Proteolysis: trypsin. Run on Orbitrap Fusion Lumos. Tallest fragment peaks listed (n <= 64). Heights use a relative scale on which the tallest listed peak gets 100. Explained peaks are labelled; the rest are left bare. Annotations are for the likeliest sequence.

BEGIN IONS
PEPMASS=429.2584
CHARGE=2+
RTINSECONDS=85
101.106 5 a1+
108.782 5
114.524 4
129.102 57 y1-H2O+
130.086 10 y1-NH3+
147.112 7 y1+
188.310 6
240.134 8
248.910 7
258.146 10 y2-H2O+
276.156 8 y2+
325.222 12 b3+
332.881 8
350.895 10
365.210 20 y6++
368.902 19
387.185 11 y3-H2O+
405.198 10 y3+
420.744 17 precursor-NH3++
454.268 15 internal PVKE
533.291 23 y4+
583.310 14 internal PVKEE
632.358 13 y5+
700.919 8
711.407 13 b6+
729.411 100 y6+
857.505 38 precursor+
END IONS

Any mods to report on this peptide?
No, there is none to report.

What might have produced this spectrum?
KPVKEEK
Posterior probability: 0.99

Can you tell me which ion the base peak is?
m/z 729.411: y6+, the last 6 residues (PVKEEK), charge 1+.

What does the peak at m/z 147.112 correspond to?
The ion y1+ gives the peak at m/z 147.112; it corresponds to the last residue (K), charge 1+.

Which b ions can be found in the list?
b3 and b6.